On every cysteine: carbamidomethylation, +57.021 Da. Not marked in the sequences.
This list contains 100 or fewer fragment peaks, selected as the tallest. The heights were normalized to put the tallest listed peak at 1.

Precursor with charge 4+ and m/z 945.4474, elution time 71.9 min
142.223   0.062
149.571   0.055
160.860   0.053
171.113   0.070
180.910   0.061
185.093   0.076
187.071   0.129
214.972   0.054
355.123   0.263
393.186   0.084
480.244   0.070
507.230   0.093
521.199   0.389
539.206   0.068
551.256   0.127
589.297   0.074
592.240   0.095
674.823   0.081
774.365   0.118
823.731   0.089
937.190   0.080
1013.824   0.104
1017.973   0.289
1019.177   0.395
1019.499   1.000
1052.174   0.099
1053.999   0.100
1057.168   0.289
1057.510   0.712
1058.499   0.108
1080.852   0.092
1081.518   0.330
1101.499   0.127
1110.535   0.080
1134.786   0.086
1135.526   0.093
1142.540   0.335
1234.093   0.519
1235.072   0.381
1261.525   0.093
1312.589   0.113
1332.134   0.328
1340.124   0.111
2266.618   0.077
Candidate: [Gln->pyro-Glu]-QGEGPSANPSAHPVPTYAPARQPEPSAPTEGEEASGPK [60%]
Precursor neutral mass: 3777.760 Da
Fragment matches: [(355.123, "b4"), (393.186, "int PSAH"), (521.199, "b6-H2O"), (539.206, "b6"), (551.256, "y11++"), (592.240, "b7-H2O"), (774.365, "y8"), (1017.973, "y20++"), (1019.177, "y30+++"), (1057.168, "y31+++"), (1057.510, "y31+++ isotope"), (1080.852, "y32+++"), (1101.499, "y11"), (1234.093, "y24++"), (1312.589, "b14"), (1332.134, "y26++")]

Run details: This one is from Homo sapiens. Recorded for this sample: method: Q Exactive, LC-MS/MS. Acquired with HCD fragmentation.